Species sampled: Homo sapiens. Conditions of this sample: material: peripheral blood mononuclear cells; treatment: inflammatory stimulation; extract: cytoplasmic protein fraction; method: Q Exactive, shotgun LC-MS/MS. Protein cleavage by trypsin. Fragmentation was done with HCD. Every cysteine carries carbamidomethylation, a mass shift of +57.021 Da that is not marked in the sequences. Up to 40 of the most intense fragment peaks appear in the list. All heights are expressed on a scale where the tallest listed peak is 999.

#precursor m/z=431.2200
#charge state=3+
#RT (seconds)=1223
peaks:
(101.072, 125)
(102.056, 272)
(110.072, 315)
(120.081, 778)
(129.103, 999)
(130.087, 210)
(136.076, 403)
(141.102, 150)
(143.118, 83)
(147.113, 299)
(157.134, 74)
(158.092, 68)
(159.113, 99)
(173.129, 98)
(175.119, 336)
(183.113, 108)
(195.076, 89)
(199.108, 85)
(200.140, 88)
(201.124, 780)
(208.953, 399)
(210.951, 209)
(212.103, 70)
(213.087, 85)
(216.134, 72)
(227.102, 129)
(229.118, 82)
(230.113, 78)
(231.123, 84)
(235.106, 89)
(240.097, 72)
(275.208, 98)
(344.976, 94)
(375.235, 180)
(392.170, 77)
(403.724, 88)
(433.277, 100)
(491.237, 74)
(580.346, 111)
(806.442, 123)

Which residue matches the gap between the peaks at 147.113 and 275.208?
The residue mass of lysine (K) is 128.095, which matches the gap of 128.095.

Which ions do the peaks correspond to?
147.113 y1
275.208 y2
433.277 y4
580.346 y5
806.442 y7
403.724 y7^2+
229.118 b2
129.103 y1-H2O
130.087 y1-NH3
201.124 a2
101.072 Q immonium
102.056 E immonium
120.081 F immonium

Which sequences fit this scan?
DLQEPEFSAKK
Confidence: 90%
Not ruled out: none found